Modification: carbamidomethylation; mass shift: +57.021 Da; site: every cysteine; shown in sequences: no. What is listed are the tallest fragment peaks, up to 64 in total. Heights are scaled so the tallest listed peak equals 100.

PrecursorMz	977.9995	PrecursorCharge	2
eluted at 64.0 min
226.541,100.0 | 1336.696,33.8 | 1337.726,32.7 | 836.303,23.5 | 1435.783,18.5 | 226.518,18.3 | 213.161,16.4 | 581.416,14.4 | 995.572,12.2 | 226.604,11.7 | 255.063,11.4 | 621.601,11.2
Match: VLLVRPETSPEDVGGMNAA
Posterior probability: 0.90
Modifications: none
Chemical formula: C83H139N23O29S
Error: +0.8 ppm
Explained intensity: 27%
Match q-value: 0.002
Species: Fervidobacterium gondwanense
Residues whose order the peaks leave open: V1-L2, L3-R5, P6-D12, G14-A19
What each peak is: 213.161 b2, 581.416 b5, 1336.696 b12, 1435.783 b13

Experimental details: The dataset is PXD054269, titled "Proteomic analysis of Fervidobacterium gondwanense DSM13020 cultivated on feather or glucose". The biological source of the sample is Fervidobacterium gondwanense DSM 13020. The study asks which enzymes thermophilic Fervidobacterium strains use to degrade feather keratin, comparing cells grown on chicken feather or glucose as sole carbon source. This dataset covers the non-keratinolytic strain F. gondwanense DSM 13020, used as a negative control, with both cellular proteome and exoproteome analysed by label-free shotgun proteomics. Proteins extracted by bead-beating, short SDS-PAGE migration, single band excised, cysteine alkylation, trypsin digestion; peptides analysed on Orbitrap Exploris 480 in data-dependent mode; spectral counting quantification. Experimental condition: strain: DSM 13020; genome: CP126501. Protein digestion was performed with trypsin. Acquired on Orbitrap Exploris 480.